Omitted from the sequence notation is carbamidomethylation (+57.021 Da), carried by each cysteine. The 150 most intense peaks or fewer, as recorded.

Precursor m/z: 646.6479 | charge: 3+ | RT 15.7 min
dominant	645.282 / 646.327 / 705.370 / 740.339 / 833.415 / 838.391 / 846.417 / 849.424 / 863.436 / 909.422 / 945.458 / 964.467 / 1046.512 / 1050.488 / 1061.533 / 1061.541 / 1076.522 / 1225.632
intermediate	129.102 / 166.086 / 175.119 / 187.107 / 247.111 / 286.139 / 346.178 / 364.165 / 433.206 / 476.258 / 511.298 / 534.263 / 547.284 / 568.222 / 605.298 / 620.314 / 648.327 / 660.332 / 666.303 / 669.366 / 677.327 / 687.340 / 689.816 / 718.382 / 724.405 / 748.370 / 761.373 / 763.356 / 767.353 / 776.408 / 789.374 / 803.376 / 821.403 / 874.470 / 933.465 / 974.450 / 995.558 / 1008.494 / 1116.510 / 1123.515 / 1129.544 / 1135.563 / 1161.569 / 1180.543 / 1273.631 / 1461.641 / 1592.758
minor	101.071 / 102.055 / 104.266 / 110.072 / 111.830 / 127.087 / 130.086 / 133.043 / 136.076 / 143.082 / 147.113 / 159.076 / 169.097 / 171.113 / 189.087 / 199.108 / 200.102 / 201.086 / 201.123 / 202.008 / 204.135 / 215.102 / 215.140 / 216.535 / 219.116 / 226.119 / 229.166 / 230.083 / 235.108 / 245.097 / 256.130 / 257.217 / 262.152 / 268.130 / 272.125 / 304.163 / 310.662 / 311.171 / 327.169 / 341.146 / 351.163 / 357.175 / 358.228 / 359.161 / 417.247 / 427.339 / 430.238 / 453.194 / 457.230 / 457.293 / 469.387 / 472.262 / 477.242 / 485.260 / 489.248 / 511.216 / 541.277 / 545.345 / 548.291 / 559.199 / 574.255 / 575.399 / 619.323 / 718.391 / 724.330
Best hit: VM[Oxidation]VITGDNKDTAEAICGK
How sure: fairly confident, 90%
Modifications: oxidation on M2
Molecular formula: C79H136N22O30S2
Monoisotopic mass: 1936.9234 Da
Mass error: -0.8 ppm
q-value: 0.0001
Protein: P-type Ca(2+) transporter (CHLRE_05g242350v5, A0A2K3DSH1)
Location: 645-662
Taxon: Chlamydomonas reinhardtii
Measured neutral mass: 1936.922 Da
Annotation:
147.113	y1
204.135	y2
364.165	y3
477.242	y4
677.327	y6
748.370	y7
849.424	y8
689.816	y13++
740.339	y14++
1592.758	y15
247.111	b2
346.178	b3
129.102	y1-H2O
130.086	y1-NH3
187.107	y2-NH3
1461.641	y14-H2O
219.116	a2
102.055	Imm-E
133.043	Imm-C(cam)

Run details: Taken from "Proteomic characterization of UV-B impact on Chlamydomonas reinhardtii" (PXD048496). Sample organism: Chlamydomonas reinhardtii. Proteins were subjected to digestion with trypsin. Data acquired on Q Exactive HF.